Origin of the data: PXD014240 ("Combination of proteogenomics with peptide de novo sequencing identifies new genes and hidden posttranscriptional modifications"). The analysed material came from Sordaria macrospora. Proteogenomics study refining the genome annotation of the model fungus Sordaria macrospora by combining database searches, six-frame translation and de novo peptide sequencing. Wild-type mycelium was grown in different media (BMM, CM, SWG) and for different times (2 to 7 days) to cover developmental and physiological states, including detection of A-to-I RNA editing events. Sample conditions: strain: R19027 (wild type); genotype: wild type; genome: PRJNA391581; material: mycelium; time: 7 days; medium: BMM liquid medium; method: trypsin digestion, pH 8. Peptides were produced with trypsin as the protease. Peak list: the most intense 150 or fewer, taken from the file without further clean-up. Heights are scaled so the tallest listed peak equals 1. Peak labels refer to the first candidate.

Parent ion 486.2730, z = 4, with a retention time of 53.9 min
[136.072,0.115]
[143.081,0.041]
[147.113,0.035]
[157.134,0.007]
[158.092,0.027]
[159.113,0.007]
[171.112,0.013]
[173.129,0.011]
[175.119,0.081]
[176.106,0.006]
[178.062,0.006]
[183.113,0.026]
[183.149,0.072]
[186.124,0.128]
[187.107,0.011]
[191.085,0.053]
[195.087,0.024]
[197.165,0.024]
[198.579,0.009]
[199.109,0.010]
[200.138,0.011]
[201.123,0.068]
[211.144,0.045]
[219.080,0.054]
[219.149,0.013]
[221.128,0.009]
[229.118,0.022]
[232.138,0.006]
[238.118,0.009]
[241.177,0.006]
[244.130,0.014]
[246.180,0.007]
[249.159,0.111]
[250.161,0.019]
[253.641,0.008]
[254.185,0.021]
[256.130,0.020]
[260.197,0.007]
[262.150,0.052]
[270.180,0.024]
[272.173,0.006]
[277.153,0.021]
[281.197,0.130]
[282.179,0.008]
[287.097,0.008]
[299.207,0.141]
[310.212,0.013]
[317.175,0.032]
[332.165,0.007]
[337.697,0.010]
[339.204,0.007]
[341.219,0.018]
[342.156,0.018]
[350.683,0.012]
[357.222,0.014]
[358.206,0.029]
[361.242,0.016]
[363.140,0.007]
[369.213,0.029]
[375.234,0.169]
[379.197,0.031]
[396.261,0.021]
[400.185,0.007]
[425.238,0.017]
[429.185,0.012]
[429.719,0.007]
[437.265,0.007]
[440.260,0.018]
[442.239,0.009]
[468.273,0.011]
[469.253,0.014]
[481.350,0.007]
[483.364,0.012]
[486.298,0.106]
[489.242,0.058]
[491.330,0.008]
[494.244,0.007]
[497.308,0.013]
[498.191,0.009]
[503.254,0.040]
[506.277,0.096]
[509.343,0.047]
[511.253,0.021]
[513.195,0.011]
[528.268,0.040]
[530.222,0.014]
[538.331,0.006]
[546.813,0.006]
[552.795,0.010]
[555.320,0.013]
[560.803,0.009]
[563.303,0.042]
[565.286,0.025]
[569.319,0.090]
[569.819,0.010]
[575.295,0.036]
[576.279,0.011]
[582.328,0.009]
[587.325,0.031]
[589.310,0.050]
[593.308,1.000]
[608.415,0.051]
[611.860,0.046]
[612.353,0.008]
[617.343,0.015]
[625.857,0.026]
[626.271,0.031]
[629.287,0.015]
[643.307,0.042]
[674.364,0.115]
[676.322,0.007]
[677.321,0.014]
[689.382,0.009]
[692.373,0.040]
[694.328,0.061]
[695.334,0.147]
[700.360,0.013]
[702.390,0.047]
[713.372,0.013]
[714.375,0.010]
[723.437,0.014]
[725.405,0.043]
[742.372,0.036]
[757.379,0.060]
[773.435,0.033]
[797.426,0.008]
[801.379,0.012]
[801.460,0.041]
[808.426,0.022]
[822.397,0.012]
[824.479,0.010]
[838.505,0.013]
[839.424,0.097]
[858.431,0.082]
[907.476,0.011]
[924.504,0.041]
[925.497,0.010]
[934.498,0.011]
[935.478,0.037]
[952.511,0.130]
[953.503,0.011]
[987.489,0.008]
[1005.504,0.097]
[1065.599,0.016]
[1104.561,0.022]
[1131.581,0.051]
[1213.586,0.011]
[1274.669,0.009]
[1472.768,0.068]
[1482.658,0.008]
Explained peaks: 147.113 (y1) | 201.123 (a2) | 229.118 (b2) | 260.197 (y2) | 350.683 (y6++) | 361.242 (y3) | 379.197 (y7++) | 429.719 (y8++) | 494.244 (y9-H2O++) | 503.254 (y9++) | 552.795 (y10++) | 563.303 (y5) | 700.360 (y6) | 725.405 (b7) | 757.379 (y7) | 838.505 (b8) | 858.431 (y8) | 987.489 (y9-H2O) | 1005.504 (y9) | 1104.561 (y10) | 1274.669 (y12) | 1472.768 (y14)
Shortlist:
#1 LDLKPTGLVFTGHSDTLK, 0.90
Chemical formula: C88H144N22O27
Calculated mass: 1941.0571 Da
Precursor error: +3.0 ppm
Explained intensity: 13%
Bond coverage: 13 of 17
Source protein: CS domain-containing protein (SMACR_02474, A0A8S8ZKS4)
Taxon: Sordaria macrospora
Precursor neutral mass: 1941.063 Da
Another precursor seems to contribute: GKLPIVDKDGNLVSMISR [z=4] - 175.119 (y1) | 186.124 (b2) | 262.150 (y2) | 299.207 (b3) | 375.234 (y3) | 396.261 (b4) | 506.277 (y4) | 509.343 (b5) | 593.308 (y5) | 608.415 (b6) | 692.373 (y6) | 723.437 (b7)